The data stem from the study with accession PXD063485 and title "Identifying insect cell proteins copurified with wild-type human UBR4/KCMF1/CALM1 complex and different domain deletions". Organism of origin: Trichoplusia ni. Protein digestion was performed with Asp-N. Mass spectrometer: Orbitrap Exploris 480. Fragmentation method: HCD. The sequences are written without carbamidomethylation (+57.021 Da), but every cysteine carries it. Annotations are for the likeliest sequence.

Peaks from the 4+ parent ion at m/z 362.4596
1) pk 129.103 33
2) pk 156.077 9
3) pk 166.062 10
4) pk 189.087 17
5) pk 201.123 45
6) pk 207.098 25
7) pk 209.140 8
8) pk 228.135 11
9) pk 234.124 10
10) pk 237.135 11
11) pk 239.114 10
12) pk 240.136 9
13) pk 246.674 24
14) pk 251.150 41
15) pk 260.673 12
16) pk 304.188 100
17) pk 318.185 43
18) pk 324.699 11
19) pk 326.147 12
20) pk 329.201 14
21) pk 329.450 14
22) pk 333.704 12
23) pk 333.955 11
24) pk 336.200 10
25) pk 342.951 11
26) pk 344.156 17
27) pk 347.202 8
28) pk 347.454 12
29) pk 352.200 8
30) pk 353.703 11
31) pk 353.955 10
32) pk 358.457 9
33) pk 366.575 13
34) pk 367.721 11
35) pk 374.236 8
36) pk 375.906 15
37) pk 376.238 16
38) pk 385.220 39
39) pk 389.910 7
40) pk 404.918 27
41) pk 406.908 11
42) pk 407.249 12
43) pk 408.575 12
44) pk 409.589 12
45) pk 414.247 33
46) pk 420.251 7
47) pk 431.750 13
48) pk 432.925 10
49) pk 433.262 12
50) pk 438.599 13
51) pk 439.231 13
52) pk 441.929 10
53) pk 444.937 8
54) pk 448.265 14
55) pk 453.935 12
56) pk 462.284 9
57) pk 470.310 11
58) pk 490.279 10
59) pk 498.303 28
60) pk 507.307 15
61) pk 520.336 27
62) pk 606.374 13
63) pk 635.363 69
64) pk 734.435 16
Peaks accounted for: y2-H2O at 189.087 | a2 at 201.123 | y2 at 207.098 | b5(2+) at 318.185 | y3-H2O at 326.147 | y11(4+) at 333.704 | y11(4+) isotope at 333.955 | y3 at 344.156 | int(LHT) at 352.200 | b6(2+) at 367.721 | b3 at 385.220 | y10(3+) at 406.908 | int(RIH) at 407.249 | b10(3+) at 414.247 | b7(2+) at 431.750 | y4-H2O at 439.231 | a4 at 470.310 | b4 at 498.303 | int(QKLH) at 507.307 | int(LRIH) at 520.336 | b5 at 635.363 | b6 at 734.435
Likeliest peptide: DLRIHVQKLHTS, probability 99%
Molecular formula: C63H107N21O18; Theoretical neutral mass: 1445.8103 Da; Bonds covered: 9 of 11; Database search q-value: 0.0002; Source protein: Transcriptional repressor CTCFL-like (LOC113503682, A0A7E5WLA4); Precursor neutral mass: 1445.809 Da; Stretches of unproven order: K8-L9, T11-S12